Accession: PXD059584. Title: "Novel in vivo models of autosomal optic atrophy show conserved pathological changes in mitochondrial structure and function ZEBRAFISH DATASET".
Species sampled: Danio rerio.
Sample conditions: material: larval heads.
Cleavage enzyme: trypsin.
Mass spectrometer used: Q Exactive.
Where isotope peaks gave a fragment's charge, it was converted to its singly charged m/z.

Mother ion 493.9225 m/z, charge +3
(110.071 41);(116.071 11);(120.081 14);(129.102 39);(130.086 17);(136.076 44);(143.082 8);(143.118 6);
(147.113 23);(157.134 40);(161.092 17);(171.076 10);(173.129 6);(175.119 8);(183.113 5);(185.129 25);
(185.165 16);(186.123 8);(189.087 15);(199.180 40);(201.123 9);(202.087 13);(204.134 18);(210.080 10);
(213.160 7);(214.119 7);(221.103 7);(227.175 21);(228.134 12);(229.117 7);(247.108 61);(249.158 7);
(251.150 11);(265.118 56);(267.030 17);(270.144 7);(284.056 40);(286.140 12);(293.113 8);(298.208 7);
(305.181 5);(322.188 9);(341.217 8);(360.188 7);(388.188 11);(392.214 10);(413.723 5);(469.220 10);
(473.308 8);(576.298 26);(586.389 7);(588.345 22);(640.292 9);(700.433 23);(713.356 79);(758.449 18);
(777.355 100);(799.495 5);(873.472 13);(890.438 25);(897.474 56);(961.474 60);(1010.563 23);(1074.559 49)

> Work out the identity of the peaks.
y1 +K: 147.113
y2 +G: 204.134
y3 +T: 305.181
y4 +S: 392.214
y6 +M[+15.9949]T: 640.292
y7 +H: 777.355
y8 +L: 890.438
y9 +A: 961.474
y10 +I: 1074.559
b2 +EY: 293.113
y1-H2O: 129.102
y1-NH3: 130.086
y2-H2O: 186.123
y6-CH4SO: 576.298
y7-CH4SO: 713.356
y9-CH4SO: 897.474
y10-CH4SO: 1010.563
b3-H2O: 388.188
a2: 265.118
ALH internal: 322.188
ALHM[+15.9949] internal: 469.220
immonium H: 110.071
immonium Y: 136.076

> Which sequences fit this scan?
EYIIALHM[+15.9949]TSTGK (confident, 99%)

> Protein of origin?
Recoverin (rcvrn2, Q6PC38), residues 85 to 97.

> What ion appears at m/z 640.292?
m/z 640.292 is y6: the last 6 residues (MTSTGK), charge 1+.

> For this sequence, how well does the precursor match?
The calculated value is m/z 493.9219, and the resulting error is +1.2 ppm.